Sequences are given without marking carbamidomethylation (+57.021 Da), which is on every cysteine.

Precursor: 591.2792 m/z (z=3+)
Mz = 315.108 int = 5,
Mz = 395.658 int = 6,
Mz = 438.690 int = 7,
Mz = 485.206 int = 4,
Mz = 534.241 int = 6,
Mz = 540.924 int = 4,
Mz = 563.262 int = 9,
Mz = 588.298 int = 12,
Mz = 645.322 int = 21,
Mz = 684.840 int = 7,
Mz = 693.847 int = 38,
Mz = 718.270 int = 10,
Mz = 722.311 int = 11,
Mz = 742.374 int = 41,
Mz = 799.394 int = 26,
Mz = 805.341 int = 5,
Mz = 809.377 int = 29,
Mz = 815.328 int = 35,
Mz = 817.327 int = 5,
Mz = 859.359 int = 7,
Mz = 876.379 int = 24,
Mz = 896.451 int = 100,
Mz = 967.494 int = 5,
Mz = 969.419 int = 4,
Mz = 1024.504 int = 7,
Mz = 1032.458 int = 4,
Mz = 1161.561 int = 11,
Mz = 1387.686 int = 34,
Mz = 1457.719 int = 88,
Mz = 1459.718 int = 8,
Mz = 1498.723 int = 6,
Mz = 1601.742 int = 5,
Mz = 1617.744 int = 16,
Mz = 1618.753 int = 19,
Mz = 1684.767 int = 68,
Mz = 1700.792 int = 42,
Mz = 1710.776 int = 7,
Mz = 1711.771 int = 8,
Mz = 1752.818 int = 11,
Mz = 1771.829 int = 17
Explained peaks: 896.45 y10, 1457.72 y16, 1700.79 y18, 742.37 y8, 693.85 y15^2, 809.38 y17^2, 799.39 y9, 876.38 b9, 645.32 y7, 1618.75 y17 isotope, 1771.83 p, 1617.74 y17, 588.30 y6, 1161.56 y13, 438.69 b9^2, 1024.50 y12, 684.84 y15-H2O^2, 859.36 b9-NH3, 805.34 b8, 967.49 y11, 315.11 b3
Peptide matches:
1. AT(-18.01)CAPQHGAPGPGPADASK (90%)
PTMs: dehydration on T2
Chemical formula: C74H114N24O25S
Precursor error: +2.8 ppm
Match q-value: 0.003
From protein: Filamin-A (FLNA, P21333)
Location: 2541-2559
Organism: Homo sapiens
Measured neutral mass: 1770.816 Da
Residues whose order the peaks leave open: P5-Q6, P14-K19

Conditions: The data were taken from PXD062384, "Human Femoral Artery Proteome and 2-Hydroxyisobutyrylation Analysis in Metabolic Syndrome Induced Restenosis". Material from Homo sapiens was analysed. Peptides were produced with trypsin as the protease. Recorded on timsTOF Pro. Charge deconvolution was applied to those fragments whose charge was readable.